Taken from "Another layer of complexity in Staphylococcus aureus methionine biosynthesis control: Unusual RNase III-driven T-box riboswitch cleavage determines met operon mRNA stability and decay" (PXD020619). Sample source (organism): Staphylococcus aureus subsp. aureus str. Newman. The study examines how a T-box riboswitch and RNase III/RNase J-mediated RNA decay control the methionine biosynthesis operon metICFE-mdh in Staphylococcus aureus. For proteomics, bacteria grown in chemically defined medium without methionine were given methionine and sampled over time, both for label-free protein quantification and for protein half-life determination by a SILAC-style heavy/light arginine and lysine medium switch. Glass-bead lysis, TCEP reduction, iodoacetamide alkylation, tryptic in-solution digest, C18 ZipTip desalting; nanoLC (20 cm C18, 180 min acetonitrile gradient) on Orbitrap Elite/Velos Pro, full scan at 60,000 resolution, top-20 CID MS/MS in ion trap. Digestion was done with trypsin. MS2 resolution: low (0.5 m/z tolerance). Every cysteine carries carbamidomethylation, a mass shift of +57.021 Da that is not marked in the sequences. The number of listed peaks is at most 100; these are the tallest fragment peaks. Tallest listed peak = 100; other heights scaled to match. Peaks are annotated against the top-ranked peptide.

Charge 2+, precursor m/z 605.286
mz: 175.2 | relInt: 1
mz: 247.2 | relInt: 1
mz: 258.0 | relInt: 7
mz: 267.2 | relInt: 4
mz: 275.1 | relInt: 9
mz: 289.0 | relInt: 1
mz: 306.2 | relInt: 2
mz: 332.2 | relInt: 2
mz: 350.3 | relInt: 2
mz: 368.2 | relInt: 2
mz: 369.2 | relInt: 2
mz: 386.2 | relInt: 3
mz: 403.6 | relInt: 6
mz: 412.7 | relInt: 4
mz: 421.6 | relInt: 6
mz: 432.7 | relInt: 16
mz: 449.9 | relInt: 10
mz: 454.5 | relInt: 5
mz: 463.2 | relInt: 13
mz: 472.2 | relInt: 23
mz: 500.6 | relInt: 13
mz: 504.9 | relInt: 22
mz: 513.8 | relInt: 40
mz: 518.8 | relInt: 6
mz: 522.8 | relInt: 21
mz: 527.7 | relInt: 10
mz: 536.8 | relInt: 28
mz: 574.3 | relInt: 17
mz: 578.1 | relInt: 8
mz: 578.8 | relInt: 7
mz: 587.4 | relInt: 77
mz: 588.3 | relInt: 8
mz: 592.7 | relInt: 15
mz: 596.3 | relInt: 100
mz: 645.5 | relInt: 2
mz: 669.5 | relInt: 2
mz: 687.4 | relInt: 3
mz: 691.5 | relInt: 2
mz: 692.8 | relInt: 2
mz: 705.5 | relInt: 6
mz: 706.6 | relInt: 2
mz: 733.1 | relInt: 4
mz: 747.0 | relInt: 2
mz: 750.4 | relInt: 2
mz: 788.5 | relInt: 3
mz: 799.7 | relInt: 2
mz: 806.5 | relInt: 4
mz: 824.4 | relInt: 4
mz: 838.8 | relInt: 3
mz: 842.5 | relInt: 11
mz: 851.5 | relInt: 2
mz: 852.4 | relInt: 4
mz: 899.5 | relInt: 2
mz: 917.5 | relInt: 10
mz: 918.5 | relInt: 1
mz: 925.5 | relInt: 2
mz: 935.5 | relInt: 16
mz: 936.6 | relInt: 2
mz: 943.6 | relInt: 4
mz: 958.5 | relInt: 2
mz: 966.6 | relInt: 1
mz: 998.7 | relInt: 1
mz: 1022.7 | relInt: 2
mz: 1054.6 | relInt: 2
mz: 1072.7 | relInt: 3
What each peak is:
  267.2 y2
  275.1 b2
  368.2 y3
  386.2 b3-H2O
  513.8 b9-H2O++
  522.8 b9++
  527.7 y9-H2O++
  536.8 y9++
  574.3 y5-H2O
  596.3 precursor-H2O++
  788.5 y7-H2O
  806.5 y7
  824.4 b7-H2O
  842.5 b7
  917.5 y8-H2O
  918.5 y8-H2O isotope
  925.5 b8-H2O
  935.5 y8
  936.6 y8 isotope
  943.6 b8
  1054.6 y9-H2O
  1072.7 y9
Possible identities:
* HHETISHTTF | 99%
PTMs: none | Calculated monoisotopic mass: 1208.5574 Da | Cleavages seen: 6 of 9 | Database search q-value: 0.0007 | Source protein: Phosphoesterase (NWMN_1065, A0A0H3K885) | Position in protein: 158-167 | Measured neutral mass: 1208.557 Da | Order taken from the database: T4-H7